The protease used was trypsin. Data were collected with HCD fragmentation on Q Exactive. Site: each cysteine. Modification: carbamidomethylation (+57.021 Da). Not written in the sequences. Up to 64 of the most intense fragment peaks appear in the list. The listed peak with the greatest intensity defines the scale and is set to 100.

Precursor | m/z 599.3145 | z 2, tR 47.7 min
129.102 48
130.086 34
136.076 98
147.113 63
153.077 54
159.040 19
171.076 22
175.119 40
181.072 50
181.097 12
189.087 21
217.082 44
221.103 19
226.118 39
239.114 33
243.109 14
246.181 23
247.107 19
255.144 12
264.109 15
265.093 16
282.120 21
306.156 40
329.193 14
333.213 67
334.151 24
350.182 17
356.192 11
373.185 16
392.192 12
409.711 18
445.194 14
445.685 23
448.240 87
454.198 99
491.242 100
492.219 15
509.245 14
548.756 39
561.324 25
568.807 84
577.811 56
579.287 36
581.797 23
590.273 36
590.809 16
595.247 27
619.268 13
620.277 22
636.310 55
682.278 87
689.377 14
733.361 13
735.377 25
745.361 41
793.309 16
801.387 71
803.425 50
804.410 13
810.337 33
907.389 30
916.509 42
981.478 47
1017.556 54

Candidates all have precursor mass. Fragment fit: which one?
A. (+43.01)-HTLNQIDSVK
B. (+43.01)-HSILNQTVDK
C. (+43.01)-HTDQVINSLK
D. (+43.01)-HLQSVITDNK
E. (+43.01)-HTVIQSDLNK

Chosen: A ((+43.01)-HTLNQIDSVK). Match counts for b and y ions: 12 for A, 3 for B, 5 for C, 5 for D and 5 for E.

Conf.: 0.90
Interpreted peaks: 147.11: y1, 246.18: y2, 333.21: y3, 448.24: y4, 561.32: y5, 689.38: y6, 803.43: y7, 916.51: y8, 1017.56: y9, 181.07: b1, 282.12: b2, 509.25: b4, 129.10: y1-18, 130.09: y1-17, 264.11: b2-18, 492.22: b4-17, 620.28: b5-17, 733.36: b6-17, 153.08: a1, 356.19: int LNQ